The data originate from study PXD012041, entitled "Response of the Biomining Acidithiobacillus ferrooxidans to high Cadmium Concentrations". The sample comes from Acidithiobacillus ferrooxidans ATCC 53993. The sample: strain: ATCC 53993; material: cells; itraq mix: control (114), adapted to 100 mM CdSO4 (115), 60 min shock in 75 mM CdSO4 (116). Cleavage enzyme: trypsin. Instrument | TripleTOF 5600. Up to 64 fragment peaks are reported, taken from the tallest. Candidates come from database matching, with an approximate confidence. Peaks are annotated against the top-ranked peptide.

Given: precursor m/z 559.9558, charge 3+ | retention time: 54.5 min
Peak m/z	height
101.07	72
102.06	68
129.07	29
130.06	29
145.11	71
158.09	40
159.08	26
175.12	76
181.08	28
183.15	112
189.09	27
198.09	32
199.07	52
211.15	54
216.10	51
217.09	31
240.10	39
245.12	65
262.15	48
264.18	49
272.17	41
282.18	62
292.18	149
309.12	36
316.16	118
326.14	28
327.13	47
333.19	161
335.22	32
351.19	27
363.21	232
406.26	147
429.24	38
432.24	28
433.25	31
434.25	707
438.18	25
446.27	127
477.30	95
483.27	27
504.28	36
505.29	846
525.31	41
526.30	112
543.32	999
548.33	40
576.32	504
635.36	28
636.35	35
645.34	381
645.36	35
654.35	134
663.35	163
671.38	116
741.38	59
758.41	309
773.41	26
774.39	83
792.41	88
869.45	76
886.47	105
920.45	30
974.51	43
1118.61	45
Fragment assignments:
  175.12 y1
  262.15 y2
  333.19 y3
  446.27 y4
  543.32 y5
  272.17 y5++
  671.38 y6
  758.41 y7
  886.47 y8
  292.18 b1
  363.21 b2
  434.25 b3
  505.29 b4
  576.32 b5
  663.35 b6
  792.41 b7
  920.45 b8
  158.09 y1-NH3
  245.12 y2-NH3
  316.16 y3-NH3
  429.24 y4-NH3
  525.31 y5-H2O
  526.30 y5-NH3
  654.35 y6-NH3
  741.38 y7-NH3
  869.45 y8-NH3
  645.34 b6-H2O
  774.39 b7-H2O
  264.18 a1
  335.22 a2
  406.26 a3
  548.33 a5
  635.36 a6
  183.15 internal PI-CO
  211.15 internal PI
  282.18 internal PIA
  145.11 whole tag
Best match: [iTRAQ4plex]-FAAAASEQSQPIASR
How sure: confident, 99%
Modified residues: an iTRAQ 4-plex tag on the N-terminus
Monoisotopic mass: 1676.8604 Da
Precursor mass error: -8.8 ppm
Intensity explained: 86%
Backbone bonds with an ion: 14 of 14
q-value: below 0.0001
Protein match: Pyridoxine/pyridoxamine 5'-phosphate oxidase (pdxH, A0A2W1KSV9)
Position in protein: 136-150
Taxon: Acidithiobacillus ferrooxidans
Neutral mass: 1676.846 Da
Residues whose order the peaks leave open: none